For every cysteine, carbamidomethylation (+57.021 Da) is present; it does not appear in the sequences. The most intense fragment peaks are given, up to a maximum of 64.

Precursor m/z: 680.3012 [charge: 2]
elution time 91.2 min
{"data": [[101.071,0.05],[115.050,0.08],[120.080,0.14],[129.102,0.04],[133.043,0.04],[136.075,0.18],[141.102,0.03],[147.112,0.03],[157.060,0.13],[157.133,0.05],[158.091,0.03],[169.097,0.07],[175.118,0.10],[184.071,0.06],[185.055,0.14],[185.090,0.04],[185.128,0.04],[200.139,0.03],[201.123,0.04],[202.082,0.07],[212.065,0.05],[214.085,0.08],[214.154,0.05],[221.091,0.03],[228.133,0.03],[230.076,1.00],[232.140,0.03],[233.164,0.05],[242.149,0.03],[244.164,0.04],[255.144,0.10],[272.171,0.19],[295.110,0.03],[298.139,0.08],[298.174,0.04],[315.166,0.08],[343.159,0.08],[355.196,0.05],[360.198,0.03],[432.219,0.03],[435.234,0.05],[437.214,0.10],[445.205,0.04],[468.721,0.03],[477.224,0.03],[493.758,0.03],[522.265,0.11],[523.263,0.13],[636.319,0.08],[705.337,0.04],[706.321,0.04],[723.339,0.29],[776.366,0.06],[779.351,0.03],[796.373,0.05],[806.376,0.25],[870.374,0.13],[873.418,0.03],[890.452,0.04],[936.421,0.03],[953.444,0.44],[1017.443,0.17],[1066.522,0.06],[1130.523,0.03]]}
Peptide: NN(deam)IFM(ox)SNSYPR
Chance of being right: 0.70
Close rivals: N(deam)NIFM(ox)SNSYPR, 0.30
The site of the modification is ambiguous.
Source protein: Myeloperoxidase (MPO, P05164)
Residues: 715-725
Measured neutral mass: 1358.588 Da
Peak labels (best match): 175.118 y1, 272.171 y2, 435.234 y3, 522.265 y4, 723.339 y6, 870.374 y7, 1017.443 y8, 1130.523 y9, 230.076 b2, 343.159 b3, 158.091 y1-NH3, 255.144 y2-NH3, 806.376 y7-CH4SO, 953.444 y8-CH4SO, 1066.522 y9-CH4SO, 212.065 b2-H2O, 202.082 a2, 315.166 a3, 295.110 FM(ox) internal, 120.080 immonium F, 136.075 immonium Y

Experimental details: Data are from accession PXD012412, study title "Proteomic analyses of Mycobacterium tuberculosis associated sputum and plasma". The study's record names Mycobacterium tuberculosis and Homo sapiens. Conditions of this sample: extract: FASP tryptic digest. Proteolysis was carried out with trypsin. The instrument in this experiment was Q Exactive; ions were fragmented by HCD.